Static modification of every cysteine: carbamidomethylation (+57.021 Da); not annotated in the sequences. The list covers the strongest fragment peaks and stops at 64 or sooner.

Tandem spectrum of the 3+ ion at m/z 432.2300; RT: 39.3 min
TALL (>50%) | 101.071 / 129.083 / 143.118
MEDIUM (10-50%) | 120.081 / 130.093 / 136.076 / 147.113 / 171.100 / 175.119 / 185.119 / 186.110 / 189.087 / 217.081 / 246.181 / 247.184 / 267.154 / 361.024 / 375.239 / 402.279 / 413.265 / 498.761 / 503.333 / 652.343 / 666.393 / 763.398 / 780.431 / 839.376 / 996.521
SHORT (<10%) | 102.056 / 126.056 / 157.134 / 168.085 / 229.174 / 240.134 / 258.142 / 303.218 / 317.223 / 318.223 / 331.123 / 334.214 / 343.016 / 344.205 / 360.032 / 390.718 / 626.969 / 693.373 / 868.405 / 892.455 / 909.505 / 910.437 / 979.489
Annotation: 101.071 -> a2; 102.056 -> immonium E; 136.076 -> immonium Y; 147.113 -> y1; 303.218 -> y2; 331.123 -> SEN internal; 390.718 -> y6^2; 402.279 -> y3; 498.761 -> y8^2; 503.333 -> y4; 666.393 -> y5; 763.398 -> y6-17; 780.431 -> y6; 892.455 -> y7-17; 979.489 -> y8-17; 996.521 -> y8
Possible identities:
* GAGISENYTVRK (99%)
Error: +0.4 ppm
Explained intensity: 38%
Protein: Large ribosomal subunit protein bL19 (rplS, Q97QC6)
Position in protein: 52-63
Species: Streptococcus pneumoniae
Observed mass: 1293.668 Da
Stretches of unproven order: G1-I4, S5-E6

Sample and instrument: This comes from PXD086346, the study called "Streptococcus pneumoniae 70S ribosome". Source organism: Streptococcus pneumoniae TIGR4. Purified 70S ribosomes were lysed in LDS buffer with nuclease. 20 µg of protein was run partway into a 10% Bis-Tris gel and Coomassie stained. Each lane was cut into three slices and digested with trypsin. LC-MS/MS on a Q Exactive HF. Sample conditions: strain: TIGR4; material: purified 70S ribosome; extract: in-gel trypsin digest, three gel slices. The sample was digested using trypsin. Instrument used: Q Exactive HF.